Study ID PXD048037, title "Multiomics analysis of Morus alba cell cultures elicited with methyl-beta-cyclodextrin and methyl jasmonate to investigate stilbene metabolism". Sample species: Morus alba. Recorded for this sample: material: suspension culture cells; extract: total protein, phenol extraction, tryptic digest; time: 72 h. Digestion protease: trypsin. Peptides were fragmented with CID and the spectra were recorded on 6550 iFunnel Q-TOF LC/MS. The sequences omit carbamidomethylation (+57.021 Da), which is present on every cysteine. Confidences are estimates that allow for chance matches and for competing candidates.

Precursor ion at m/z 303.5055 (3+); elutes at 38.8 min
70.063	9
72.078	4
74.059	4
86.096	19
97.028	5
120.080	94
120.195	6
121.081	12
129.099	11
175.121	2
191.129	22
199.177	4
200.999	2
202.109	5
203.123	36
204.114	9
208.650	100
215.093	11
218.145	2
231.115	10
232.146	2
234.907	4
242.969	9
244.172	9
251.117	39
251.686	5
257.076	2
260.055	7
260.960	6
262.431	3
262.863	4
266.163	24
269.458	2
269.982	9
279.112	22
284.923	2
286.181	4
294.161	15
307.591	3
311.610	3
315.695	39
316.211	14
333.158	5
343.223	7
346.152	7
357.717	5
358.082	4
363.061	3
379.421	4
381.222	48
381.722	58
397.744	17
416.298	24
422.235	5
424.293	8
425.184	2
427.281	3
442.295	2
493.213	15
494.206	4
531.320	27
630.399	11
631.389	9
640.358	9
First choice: FMVDLKR (95%)
Modified residues: none
Theoretical neutral mass: 907.4950 Da
Share of listed intensity explained: 59%
Cleavages seen: 5 of 6
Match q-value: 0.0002
From protein: Malic enzyme (L484_023897, W9RFX4)
Protein positions: 124-130
Observed mass: 907.495 Da
Order taken from the database: L5-K6
Fragment annotation:
| m/z | ion |
|---|---|
| 72.08 | imm(V) |
| 86.10 | imm(L/I) |
| 120.08 | imm(F) |
| 175.12 | y1 |
| 203.12 | int. MV-CO |
| 208.65 | y3 2+ |
| 231.12 | int. MV |
| 251.12 | a2 |
| 266.16 | y4 2+ |
| 279.11 | b2 |
| 315.70 | y5 2+ |
| 381.22 | y6 2+ |
| 416.30 | y3 |
| 493.21 | b4 |
| 531.32 | y4 |
| 630.40 | y5 |